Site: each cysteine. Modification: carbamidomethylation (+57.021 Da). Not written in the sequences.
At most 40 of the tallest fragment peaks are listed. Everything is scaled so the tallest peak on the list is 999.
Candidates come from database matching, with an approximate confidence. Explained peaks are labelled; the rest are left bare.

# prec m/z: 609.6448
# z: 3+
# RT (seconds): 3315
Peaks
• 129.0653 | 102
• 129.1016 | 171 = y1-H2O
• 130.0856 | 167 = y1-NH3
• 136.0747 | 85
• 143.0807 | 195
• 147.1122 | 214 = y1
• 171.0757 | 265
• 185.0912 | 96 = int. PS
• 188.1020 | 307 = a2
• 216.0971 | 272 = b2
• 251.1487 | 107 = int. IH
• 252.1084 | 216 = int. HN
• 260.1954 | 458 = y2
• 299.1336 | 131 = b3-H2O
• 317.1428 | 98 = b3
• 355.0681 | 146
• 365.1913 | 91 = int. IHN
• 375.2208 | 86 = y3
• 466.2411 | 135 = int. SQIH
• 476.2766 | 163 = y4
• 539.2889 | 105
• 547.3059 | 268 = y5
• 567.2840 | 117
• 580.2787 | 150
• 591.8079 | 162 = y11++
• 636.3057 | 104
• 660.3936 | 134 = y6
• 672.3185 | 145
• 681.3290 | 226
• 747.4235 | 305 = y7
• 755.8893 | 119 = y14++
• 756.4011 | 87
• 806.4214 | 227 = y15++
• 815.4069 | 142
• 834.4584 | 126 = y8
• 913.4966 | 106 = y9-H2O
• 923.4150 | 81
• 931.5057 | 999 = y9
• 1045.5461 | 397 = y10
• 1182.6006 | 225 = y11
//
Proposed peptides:
#1 NTTSQIHNPSSLATDLK (prob. 0.99)
PTMs: none
Molecular formula: C76H127N23O29
Calculated monoisotopic mass: 1825.9170 Da
Error: -2.4 ppm
Bonds covered: 13 of 16
Taxon: Mytilus edulis
Observed mass: 1825.913 Da
Order taken from the database: N1-T2, S4-I6

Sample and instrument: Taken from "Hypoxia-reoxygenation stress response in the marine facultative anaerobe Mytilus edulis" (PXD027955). Sample origin: Mytilus edulis. The study tests how isolated mitochondria of the blue mussel respond to acute hypoxia-reoxygenation stress (10 min anoxia then 15 min reoxygenation) compared with normoxic controls. Enriched mitochondrial phosphoproteins were analysed by label-free LC-MS/MS in five biological replicates per condition. Sample details: material: digestive gland mitochondria; extract: phosphoprotein enrichment; treatment: hypoxia-reoxygenation (10 min anoxia, 15 min reoxygenation). For digestion, trypsin was used. Instrument used: Q Exactive.